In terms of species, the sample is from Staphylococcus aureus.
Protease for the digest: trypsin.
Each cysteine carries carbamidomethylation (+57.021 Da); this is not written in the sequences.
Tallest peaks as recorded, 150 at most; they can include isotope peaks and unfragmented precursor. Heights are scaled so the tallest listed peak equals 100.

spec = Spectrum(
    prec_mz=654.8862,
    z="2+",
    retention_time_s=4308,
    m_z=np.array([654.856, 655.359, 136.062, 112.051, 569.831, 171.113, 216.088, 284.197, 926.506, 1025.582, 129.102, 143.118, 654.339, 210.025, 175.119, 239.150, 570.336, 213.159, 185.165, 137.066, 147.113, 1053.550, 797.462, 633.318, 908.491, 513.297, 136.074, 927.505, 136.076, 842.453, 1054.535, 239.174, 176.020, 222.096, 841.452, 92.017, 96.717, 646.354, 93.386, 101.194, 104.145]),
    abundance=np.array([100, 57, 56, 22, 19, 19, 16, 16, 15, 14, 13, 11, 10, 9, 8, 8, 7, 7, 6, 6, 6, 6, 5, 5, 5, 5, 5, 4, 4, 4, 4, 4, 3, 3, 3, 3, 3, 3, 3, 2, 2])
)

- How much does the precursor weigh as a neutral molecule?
  1307.758 Da [(m/z − 1.00728) × 2].

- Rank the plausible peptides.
  AVLVETNKLGHK
Reliability: 0.99

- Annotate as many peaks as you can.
  y1-H2O at 129.10, a2 at 143.12, y1 at 147.11, b2 at 171.11, b3 at 284.20, b10++ at 513.30, y10++ at 569.83, y10++ isotope at 570.34, y7 at 797.46, y8-H2O at 908.49, y8 at 926.51, y8 isotope at 927.51